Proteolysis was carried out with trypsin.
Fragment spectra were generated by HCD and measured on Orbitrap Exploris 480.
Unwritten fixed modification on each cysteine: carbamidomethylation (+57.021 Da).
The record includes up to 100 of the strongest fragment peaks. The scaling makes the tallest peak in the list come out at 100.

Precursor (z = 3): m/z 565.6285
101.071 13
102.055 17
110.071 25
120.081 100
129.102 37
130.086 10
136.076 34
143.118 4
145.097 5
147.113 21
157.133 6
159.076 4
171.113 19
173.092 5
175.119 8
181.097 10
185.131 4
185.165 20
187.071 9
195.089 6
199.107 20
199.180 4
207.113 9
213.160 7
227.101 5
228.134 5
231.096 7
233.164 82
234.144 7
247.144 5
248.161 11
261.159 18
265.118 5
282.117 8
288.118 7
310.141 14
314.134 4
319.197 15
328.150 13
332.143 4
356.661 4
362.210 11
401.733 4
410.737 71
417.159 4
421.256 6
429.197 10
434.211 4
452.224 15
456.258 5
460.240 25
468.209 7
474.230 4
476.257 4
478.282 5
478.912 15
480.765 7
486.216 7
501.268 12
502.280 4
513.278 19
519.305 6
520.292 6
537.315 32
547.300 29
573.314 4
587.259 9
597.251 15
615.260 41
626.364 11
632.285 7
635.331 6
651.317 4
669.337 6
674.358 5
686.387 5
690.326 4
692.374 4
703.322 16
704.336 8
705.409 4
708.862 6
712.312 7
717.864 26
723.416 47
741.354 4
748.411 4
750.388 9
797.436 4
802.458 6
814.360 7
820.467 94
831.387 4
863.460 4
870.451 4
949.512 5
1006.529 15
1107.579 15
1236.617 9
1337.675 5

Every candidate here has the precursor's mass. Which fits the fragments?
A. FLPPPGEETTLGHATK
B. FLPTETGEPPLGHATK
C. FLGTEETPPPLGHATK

FLPTETGEPPLGHATK, candidate B.

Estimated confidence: very high
What each peak is: imm(E) (102.055), imm(H) (110.071), imm(F) (120.081), y1-H2O (129.102), y1-NH3 (130.086), int(LG-CO) (143.118), int(AT-CO) (145.097), y1 (147.113), int(TG) (159.076), int(LG) (171.113), int(AT) (173.092), int(PT-H2O) (181.097), int(GE) (187.071), int(GH) (195.089), int(PT) (199.107), int(EP) (227.101), int(TE) (231.096), a2 (233.164), y2 (248.161), b2 (261.159), int(ETG) (288.118), int(PTE-H2O) (310.141), int(TET-H2O) (314.134), y3 (319.197), int(PTE) (328.150), int(TET) (332.143), y7²⁺ (362.210), y8-H2O²⁺ (401.733), y8²⁺ (410.737), int(ETGE) (417.159), int(PTET) (429.197), y4 (456.258), y14³⁺ (478.912), int(PTETG) (486.216), int(PPLGH) (502.280), y5 (513.278), int(PPLGHA) (573.314), int(PTETGE) (615.260), y6 (626.364), y13²⁺ (669.337), y7-H2O (705.409), y14-H2O²⁺ (708.862), y14²⁺ (717.864), y7 (723.416), y8-H2O (802.458), y8 (820.467), y9 (949.512), y10 (1006.529), y11 (1107.579), y12 (1236.617), y13 (1337.675)
Probably co-isolated: VIKDFM[+15.9949]IQAGDPESK (3+, m/z 565.29): b2 (213.160), y2 (234.144), y4 (460.240), y6 (632.285), y7 (703.322), b6 (750.388), y8 (831.387)